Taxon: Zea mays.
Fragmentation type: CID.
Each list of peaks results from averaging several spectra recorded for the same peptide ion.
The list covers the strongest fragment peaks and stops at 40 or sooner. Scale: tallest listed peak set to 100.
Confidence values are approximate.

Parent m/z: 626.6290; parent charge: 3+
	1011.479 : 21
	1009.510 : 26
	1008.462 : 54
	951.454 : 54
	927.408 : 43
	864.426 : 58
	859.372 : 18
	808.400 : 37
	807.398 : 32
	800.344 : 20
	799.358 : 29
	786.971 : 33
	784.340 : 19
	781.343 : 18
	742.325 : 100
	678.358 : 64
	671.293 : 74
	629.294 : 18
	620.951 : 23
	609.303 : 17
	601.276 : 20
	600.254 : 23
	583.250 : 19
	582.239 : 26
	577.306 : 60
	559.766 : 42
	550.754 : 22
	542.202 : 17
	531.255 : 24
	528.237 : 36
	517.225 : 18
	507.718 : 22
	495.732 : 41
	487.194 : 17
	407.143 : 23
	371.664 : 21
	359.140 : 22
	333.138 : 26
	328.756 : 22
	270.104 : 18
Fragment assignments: 577.306 y5, 678.358 y6 +T, 807.398 y7 +E, 864.426 y8 +G, 951.454 y9 +S, 1008.462 y10 +G, 600.254 b6, 671.293 b7 +A, 742.325 b8 +A, 371.664 b8++, 799.358 b9 +G, 927.408 b11 +AG, 507.718 b12++ +S, 495.732 y10-H2O++, 531.255 y11-H2O++, 559.766 y12-H2O++, 582.239 b6-H2O, 781.343 b9-H2O, 620.951 precursor-NH3+++, 270.104 internal-GDP, 583.250 b6-H2O iso1
Best hit: DKGDPSAAGAGSGETTETVK, 0.99
Calculated mass: 1876.8650 Da
Explained intensity: 66%
Backbone bonds with an ion: 10 of 19
Stretches of unproven order: D1-S6, T16-K20